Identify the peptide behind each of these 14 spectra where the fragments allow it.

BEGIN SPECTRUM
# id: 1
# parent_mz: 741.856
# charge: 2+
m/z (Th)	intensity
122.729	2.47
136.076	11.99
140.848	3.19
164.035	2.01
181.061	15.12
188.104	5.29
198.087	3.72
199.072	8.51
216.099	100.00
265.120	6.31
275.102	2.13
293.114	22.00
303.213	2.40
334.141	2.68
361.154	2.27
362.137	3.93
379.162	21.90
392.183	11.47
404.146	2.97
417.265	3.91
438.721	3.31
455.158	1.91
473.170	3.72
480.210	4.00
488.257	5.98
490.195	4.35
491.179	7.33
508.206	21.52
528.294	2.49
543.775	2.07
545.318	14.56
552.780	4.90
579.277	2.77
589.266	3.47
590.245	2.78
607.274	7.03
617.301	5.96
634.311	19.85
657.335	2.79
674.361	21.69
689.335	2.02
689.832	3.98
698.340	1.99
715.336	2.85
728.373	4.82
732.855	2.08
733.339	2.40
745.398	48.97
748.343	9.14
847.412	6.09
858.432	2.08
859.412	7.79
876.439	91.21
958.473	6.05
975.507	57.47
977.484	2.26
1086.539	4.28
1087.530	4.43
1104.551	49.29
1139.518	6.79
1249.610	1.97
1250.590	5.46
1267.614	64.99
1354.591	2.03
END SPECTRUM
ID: SQYEVMAEQNRK (prob. 0.99)
Annotation: 136.076 = Imm-Y, 188.104 = a2, 198.087 = b2-H2O, 199.072 = b2-NH3, 216.099 = b2, 265.120 = int. YE-CO, 275.102 = int. YE-H2O, 293.114 = int. YE, 303.213 = y2, 361.154 = b3-H2O, 362.137 = b3-NH3, 379.162 = b3, 392.183 = int. YEV, 438.721 = y7++, 480.210 = a4, 488.257 = y8++, 490.195 = b4-H2O, 491.179 = b4-NH3, 508.206 = b4, 528.294 = y4-NH3, 543.775 = y9-H2O++, 545.318 = y4, 552.780 = y9++, 579.277 = a5, 589.266 = b5-H2O, 590.245 = b5-NH3, 607.274 = b5, 634.311 = y10++, 657.335 = y5-NH3, 674.361 = y5, 689.335 = y11-H2O++, 689.832 = y11-NH3++, 698.340 = y11++, 728.373 = y6-NH3, 732.855 = precursor-H2O++, 733.339 = precursor-NH3++, 745.398 = y6, 858.432 = y7-H2O, 859.412 = y7-NH3, 876.439 = y7, 958.473 = y8-NH3, 975.507 = y8, 1086.539 = y9-H2O, 1087.530 = y9-NH3, 1104.551 = y9, 1249.610 = y10-H2O, 1250.590 = y10-NH3, 1267.614 = y10

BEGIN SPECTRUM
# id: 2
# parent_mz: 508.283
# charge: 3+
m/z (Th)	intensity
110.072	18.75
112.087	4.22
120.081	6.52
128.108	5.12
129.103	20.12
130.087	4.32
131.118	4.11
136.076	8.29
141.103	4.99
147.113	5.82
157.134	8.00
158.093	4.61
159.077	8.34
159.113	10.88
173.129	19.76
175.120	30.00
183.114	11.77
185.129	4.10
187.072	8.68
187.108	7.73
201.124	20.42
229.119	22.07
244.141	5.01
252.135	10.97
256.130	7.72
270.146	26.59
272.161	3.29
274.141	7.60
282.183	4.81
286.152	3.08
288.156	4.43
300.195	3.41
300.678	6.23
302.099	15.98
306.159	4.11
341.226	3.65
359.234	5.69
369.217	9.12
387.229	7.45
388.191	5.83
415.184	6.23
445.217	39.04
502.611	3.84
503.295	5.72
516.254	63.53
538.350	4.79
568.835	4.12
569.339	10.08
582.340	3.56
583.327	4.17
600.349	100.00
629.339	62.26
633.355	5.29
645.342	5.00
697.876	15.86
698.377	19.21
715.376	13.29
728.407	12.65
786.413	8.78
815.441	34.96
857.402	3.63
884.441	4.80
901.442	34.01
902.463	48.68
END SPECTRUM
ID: KEEIRVDDHIIR (prob. 0.90)
Annotation: 110.072 = Imm-H, 112.087 = Imm-R-NH3, 158.093 = y1-NH3, 175.120 = y1, 369.217 = b6-H2O++, 502.611 = precursor-NH3+++, 538.350 = y4, 568.835 = y9++, 633.355 = y10++, 697.876 = y11++, 698.377 = y11++ isotope

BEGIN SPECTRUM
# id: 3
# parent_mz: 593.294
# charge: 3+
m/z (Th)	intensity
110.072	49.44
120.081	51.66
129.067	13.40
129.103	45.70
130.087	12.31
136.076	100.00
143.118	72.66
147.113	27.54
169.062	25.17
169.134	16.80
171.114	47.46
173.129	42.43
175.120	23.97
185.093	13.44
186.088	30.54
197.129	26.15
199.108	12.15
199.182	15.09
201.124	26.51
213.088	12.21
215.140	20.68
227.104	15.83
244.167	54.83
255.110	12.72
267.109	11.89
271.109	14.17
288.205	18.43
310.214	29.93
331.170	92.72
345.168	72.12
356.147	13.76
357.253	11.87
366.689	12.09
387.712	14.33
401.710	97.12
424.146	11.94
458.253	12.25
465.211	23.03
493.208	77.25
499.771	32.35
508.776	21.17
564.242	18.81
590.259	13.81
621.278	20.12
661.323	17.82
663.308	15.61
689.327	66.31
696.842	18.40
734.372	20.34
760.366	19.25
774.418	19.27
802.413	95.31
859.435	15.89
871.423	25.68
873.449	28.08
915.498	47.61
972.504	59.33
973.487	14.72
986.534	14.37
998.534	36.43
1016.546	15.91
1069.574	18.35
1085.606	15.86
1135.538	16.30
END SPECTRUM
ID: GQSLGSLYTHLQGC(+57.02)TR (prob. 0.90)
Annotation: 110.072 = Imm-H, 136.076 = Imm-Y, 169.062 = b2-NH3, 175.120 = y1, 186.088 = b2, 255.110 = b3-H2O, 621.278 = y5, 696.842 = y12++, 734.372 = y6, 871.423 = y7, 1135.538 = y9

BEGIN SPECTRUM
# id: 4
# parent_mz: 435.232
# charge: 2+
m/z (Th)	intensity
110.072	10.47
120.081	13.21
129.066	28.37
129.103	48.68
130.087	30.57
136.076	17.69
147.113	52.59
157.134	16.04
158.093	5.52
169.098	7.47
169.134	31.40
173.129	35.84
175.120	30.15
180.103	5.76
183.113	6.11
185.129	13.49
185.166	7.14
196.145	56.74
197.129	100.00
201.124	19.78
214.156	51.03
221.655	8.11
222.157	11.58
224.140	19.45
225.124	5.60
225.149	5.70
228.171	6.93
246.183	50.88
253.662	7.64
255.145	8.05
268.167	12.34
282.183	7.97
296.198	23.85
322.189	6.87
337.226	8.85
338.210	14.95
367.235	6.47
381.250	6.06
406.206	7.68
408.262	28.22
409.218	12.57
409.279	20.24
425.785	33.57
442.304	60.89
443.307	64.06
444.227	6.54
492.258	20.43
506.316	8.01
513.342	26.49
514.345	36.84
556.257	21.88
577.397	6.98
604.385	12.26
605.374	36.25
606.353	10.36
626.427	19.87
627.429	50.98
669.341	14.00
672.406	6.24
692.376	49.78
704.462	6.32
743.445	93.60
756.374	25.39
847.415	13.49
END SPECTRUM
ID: LSLM(+15.99)YAR (prob. 0.90)
Annotation: 136.076 = Imm-Y, 158.093 = y1-NH3, 173.129 = a2, 175.120 = y1, 183.113 = b2-H2O, 201.124 = b2, 296.198 = b3-H2O, 409.218 = y3, 492.258 = y4-CH4SO, 556.257 = y4, 669.341 = y5, 692.376 = y6-CH4SO, 756.374 = y6

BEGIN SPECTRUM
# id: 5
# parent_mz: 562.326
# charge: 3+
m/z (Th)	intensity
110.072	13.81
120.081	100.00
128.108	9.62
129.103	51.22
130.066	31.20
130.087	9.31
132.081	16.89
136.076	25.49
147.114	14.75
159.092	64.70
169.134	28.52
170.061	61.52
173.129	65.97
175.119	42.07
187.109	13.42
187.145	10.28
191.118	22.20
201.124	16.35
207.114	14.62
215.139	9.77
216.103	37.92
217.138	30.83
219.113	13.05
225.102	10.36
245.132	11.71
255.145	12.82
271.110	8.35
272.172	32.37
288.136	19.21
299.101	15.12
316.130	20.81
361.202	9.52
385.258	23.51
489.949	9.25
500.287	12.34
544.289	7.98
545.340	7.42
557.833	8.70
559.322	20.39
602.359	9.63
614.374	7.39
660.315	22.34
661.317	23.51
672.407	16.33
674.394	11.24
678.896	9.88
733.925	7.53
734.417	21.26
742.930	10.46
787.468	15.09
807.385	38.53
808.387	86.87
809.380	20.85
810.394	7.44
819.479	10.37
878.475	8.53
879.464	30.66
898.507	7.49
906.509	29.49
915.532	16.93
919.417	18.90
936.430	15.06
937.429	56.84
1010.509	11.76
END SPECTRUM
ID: SLQELAKQLEEIKR (prob. 0.99)
Annotation: 173.129 = a2, 175.119 = y1, 201.124 = b2, 545.340 = y4, 557.833 = y9++, 614.374 = y10++, 674.394 = y5, 678.896 = y11++, 733.925 = y12-H2O++, 734.417 = y12-NH3++, 742.930 = y12++, 787.468 = y6, 898.507 = b8, 915.532 = y7

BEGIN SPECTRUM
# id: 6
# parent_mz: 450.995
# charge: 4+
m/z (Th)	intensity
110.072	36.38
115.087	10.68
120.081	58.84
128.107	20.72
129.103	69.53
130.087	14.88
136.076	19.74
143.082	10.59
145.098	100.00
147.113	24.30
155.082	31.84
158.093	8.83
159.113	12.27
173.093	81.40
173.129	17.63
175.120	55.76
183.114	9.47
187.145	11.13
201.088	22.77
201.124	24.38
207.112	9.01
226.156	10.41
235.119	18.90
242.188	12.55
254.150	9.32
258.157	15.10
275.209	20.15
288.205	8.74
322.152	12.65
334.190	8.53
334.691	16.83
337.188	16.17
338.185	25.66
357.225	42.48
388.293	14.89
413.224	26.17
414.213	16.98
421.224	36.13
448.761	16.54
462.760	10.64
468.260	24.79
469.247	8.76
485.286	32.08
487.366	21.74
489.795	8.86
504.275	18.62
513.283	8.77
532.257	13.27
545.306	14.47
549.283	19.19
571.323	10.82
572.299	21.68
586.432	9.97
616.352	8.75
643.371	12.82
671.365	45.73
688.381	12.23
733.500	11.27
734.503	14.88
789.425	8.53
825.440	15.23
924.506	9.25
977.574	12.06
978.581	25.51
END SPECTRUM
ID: SLHPHVPGVTNLQVM(+15.99)R (prob. 0.99)
Annotation: 110.072 = Imm-H, 158.093 = y1-NH3, 173.129 = a2, 175.120 = y1, 183.114 = b2-H2O, 201.124 = b2, 254.150 = int. VPG, 258.157 = y2-CH4SO, 322.152 = y2, 334.190 = int. PHV, 338.185 = b3, 357.225 = y3-CH4SO, 413.224 = b8++, 421.224 = y3, 462.760 = b9++, 485.286 = y4-CH4SO, 504.275 = b10-H2O++, 513.283 = b10++, 532.257 = y4-NH3, 549.283 = y4, 572.299 = b5, 643.371 = a6, 671.365 = b6, 825.440 = b8, 924.506 = b9

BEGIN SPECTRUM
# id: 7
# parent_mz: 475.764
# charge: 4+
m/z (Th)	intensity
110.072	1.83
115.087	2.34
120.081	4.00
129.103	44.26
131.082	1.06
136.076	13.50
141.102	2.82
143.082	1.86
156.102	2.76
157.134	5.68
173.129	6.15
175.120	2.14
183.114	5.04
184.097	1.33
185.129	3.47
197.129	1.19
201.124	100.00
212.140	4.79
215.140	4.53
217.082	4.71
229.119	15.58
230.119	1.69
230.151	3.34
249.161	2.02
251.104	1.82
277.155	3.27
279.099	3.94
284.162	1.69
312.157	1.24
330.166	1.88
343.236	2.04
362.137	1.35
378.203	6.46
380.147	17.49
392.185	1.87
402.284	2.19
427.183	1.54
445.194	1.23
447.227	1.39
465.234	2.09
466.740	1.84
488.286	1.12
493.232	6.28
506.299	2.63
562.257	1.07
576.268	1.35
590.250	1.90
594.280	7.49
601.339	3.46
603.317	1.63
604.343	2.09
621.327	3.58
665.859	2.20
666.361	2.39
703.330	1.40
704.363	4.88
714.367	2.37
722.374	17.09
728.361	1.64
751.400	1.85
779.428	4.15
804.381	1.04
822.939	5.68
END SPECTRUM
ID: LAASLNEARQELSDKVR (prob. 0.90)
Annotation: 157.134 = a2, 175.120 = y1, 185.129 = b2, 402.284 = y3, 601.339 = y10++, 604.343 = y5, 665.859 = y11++, 666.361 = y11++ isotope, 714.367 = y12-NH3++, 779.428 = y13++, 822.939 = y14++

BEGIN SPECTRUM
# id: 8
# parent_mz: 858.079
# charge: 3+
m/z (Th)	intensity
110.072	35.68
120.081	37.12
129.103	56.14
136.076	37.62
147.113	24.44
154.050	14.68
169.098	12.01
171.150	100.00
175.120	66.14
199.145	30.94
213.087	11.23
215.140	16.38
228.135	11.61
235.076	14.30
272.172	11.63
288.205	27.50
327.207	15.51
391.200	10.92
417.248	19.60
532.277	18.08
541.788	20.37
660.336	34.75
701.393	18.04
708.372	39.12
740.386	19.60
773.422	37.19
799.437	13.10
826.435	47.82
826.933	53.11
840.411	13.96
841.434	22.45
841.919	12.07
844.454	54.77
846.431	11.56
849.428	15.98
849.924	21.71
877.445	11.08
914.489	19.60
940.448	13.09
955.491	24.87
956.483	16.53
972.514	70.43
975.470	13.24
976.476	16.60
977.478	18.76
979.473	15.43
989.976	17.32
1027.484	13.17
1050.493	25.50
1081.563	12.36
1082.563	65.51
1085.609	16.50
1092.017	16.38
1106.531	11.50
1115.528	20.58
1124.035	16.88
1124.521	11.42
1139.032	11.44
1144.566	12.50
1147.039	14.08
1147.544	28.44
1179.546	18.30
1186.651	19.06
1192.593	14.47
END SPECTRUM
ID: VVQEENQHM(+15.99)QM(+15.99)TIQALQDELR (prob. 0.99)
Annotation: 110.072 = Imm-H, 171.150 = a2, 175.120 = y1, 199.145 = b2, 215.140 = int. TI, 228.135 = int. VQ, 288.205 = y2, 327.207 = b3, 417.248 = y3, 532.277 = y4, 660.336 = y5, 773.422 = y6, 826.435 = y7-H2O, 844.454 = y7, 955.491 = y8-NH3, 972.514 = y8, 1050.493 = y17-NH3++, 1085.609 = y9, 1186.651 = y10

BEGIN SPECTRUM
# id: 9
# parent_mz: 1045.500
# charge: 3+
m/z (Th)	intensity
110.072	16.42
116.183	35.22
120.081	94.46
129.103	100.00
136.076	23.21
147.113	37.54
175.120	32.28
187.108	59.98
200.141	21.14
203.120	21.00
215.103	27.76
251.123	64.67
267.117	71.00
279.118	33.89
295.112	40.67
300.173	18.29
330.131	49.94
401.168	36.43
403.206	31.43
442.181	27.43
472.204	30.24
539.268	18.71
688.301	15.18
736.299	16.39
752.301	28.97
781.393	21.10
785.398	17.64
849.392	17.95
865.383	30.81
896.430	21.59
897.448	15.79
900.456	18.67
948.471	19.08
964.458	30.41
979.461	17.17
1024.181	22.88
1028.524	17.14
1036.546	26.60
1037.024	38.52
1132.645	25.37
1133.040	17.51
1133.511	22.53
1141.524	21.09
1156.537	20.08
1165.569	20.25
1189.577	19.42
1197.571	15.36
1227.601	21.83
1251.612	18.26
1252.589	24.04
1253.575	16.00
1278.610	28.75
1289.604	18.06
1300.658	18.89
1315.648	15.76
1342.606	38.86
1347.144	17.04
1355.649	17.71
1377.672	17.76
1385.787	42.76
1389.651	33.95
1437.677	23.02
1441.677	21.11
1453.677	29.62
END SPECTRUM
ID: DVDAAYM(+15.99)NKVELEAKVDALM(+15.99)DEINFMK (prob. 0.99)
Annotation: 120.081 = Imm-F, 129.103 = y1-H2O, 136.076 = Imm-Y, 147.113 = y1, 187.108 = a2, 215.103 = b2, 330.131 = b3, 401.168 = b4, 472.204 = b5, 539.268 = y4, 781.393 = y6, 785.398 = y13++, 896.430 = y7, 979.461 = y8-CH4SO, 1156.537 = y9, 1278.610 = y11-CH4SO, 1289.604 = b23-H2O++, 1342.606 = y11, 1355.649 = b24++, 1377.672 = y12-CH4SO, 1441.677 = y12

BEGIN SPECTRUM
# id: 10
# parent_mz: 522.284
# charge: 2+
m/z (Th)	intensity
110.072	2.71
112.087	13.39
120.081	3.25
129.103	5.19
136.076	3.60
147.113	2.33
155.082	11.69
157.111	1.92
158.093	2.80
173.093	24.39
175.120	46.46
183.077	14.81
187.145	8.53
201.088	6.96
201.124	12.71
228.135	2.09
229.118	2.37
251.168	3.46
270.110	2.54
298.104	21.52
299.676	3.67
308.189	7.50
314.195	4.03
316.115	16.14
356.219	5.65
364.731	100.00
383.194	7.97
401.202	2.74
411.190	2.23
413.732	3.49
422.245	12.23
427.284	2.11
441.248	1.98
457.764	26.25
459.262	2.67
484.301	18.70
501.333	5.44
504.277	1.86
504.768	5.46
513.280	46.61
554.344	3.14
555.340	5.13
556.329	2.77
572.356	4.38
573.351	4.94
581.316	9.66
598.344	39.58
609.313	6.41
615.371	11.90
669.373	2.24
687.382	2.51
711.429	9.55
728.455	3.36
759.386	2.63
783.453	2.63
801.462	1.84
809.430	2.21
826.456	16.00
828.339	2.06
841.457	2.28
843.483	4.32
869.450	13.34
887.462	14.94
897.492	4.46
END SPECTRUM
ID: AEDRANVLR (prob. 0.70) or EADRANVLR (prob. 0.20)
Annotation for the leading candidate: 112.087 = Imm-R-NH3, 157.111 = y1-H2O, 158.093 = y1-NH3, 173.093 = a2, 175.120 = y1, 183.077 = b2-H2O, 201.088 = b2, 298.104 = b3-H2O, 316.115 = b3, 356.219 = y6-NH3++, 364.731 = y6++, 413.732 = y7-NH3++, 422.245 = y7++, 513.280 = precursor-H2O++, 572.356 = y5, 711.429 = y6-NH3, 728.455 = y6, 826.456 = y7-NH3, 841.457 = a8, 843.483 = y7, 869.450 = b8

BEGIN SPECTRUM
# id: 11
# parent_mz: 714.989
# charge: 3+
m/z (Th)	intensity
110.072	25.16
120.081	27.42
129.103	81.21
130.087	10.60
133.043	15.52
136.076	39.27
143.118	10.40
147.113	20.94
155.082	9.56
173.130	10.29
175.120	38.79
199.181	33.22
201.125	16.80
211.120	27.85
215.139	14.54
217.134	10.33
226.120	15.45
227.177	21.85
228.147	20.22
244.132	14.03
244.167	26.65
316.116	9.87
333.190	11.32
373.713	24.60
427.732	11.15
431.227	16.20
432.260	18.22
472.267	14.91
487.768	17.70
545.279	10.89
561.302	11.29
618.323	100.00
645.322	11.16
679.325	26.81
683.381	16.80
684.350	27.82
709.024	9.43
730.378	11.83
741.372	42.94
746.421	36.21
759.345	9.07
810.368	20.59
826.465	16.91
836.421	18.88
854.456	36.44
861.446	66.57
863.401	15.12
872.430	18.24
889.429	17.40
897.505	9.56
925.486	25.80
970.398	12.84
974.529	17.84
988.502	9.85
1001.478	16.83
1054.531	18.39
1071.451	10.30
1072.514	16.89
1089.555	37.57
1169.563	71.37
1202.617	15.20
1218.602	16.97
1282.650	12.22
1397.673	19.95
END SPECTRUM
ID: IENRFPDEATC(+57.02)MGFC(+57.02)APK (prob. 0.90)
Annotation: 120.081 = Imm-F, 129.103 = y1-H2O, 130.087 = y1-NH3, 133.043 = Imm-C(cam), 147.113 = y1, 215.139 = a2, 244.167 = y2, 679.325 = y6, 810.368 = y7, 872.430 = b7, 970.398 = y8, 1001.478 = b8, 1071.451 = y9, 1072.514 = b9

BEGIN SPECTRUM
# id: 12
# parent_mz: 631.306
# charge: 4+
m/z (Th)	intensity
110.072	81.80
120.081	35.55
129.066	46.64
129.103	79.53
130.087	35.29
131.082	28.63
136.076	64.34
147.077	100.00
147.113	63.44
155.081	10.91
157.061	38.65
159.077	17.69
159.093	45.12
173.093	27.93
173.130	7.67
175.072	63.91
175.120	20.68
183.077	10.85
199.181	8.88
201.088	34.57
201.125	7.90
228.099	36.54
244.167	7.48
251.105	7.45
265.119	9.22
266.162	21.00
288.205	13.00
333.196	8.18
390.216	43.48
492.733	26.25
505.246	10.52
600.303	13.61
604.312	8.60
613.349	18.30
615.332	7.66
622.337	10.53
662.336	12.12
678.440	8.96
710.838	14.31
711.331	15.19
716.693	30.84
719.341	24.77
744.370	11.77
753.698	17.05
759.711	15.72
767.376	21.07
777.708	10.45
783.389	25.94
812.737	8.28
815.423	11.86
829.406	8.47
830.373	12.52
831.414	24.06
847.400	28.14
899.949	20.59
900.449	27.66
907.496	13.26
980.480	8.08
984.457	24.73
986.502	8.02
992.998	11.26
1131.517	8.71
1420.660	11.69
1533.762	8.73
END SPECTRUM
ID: SSAEYSVHKITSTFHQDVDGWK (prob. 0.99)
Annotation: 110.072 = Imm-H, 120.081 = Imm-F, 129.103 = y1-H2O, 130.087 = y1-NH3, 131.082 = int. SA-CO, 136.076 = Imm-Y, 147.077 = a2, 147.113 = y1, 157.061 = b2-H2O, 159.077 = int. SA, 159.093 = Imm-W, 173.093 = int. AE-CO, 175.072 = b2, 183.077 = int. AE-H2O, 201.088 = int. AE, 228.099 = b3-H2O, 251.105 = int. YS, 266.162 = int. HK, 333.196 = y2, 390.216 = y3, 492.733 = y8++, 505.246 = y4, 600.303 = y15+++, 604.312 = y5, 662.336 = y17+++, 710.838 = y12++, 716.693 = y18+++, 719.341 = y6, 759.711 = y19+++, 767.376 = y13++, 783.389 = y20+++, 829.406 = b15-H2O++, 830.373 = y7-NH3, 831.414 = y14++, 847.400 = y7, 899.949 = y15++, 900.449 = y15++ isotope, 984.457 = y8, 992.998 = y17++, 1131.517 = y9, 1420.660 = y12, 1533.762 = y13

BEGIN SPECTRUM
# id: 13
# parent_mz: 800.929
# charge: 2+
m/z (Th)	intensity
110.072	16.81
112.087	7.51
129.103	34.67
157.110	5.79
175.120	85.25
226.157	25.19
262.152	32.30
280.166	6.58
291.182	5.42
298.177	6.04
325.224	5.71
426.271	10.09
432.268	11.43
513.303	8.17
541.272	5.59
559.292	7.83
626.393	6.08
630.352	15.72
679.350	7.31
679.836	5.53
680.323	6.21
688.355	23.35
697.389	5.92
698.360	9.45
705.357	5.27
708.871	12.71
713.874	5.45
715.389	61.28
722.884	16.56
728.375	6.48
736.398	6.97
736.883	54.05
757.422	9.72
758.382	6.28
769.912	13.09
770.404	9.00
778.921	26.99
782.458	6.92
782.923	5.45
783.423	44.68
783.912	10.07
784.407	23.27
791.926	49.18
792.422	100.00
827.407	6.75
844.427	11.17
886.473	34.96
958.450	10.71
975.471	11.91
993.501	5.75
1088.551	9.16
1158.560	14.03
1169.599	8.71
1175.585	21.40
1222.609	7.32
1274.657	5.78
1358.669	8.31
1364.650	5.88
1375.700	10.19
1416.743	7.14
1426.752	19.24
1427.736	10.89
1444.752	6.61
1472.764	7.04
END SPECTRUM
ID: KPTVSIMEPGETRR (prob. 0.99)
Annotation: 112.087 = Imm-R-NH3, 157.110 = y1-H2O, 175.120 = y1, 226.157 = b2, 280.166 = int. PTV-H2O, 298.177 = int. PTV, 426.271 = b4, 432.268 = y3, 513.303 = b5, 541.272 = int. PGETR, 626.393 = b6, 679.350 = y12-H2O++, 679.836 = y12-NH3++, 688.355 = y12++, 698.360 = y6-NH3, 705.357 = b13-NH3++, 713.874 = b13++, 715.389 = y6, 728.375 = y13-NH3++, 736.883 = y13++, 757.422 = b7, 791.926 = precursor-H2O++, 792.422 = precursor-NH3++, 827.407 = y7-NH3, 844.427 = y7, 886.473 = b8, 958.450 = y8-NH3, 975.471 = y8, 1088.551 = y9, 1158.560 = y10-NH3, 1169.599 = b11, 1175.585 = y10, 1274.657 = y11, 1358.669 = y12-NH3, 1375.700 = y12, 1426.752 = b13, 1472.764 = y13

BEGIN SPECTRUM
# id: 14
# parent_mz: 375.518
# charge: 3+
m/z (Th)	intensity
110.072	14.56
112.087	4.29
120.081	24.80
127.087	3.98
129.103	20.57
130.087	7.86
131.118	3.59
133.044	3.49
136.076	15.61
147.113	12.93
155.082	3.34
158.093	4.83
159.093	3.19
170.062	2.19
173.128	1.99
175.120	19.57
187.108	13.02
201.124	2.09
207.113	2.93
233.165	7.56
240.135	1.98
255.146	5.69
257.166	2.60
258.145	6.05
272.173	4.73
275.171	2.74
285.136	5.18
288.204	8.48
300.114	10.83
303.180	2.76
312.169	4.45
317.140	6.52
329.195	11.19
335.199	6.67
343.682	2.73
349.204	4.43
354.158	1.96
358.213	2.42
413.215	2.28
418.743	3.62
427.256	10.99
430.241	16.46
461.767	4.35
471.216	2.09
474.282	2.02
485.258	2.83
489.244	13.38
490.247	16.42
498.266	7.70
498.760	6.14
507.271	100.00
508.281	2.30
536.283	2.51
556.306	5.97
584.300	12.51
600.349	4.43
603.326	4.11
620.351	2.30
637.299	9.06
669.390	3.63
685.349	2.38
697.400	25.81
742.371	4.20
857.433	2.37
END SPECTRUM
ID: SFHTYDVQK (prob. 0.90)
Annotation: 110.072 = Imm-H, 120.081 = Imm-F, 129.103 = y1-H2O, 130.087 = y1-NH3, 136.076 = Imm-Y, 147.113 = y1, 207.113 = a2, 258.145 = y2-NH3, 275.171 = y2, 354.158 = b3-H2O

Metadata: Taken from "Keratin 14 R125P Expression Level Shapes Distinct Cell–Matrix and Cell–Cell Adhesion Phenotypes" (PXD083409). Species of origin: Homo sapiens. The sample: material: integrin adhesion complexes from keratinocytes; time: 72 h culture; extract: DTBP-crosslinked integrin adhesion complex isolation, in-gel trypsin digestion. The sample was digested using trypsin. The peptides were measured on Q Exactive HF.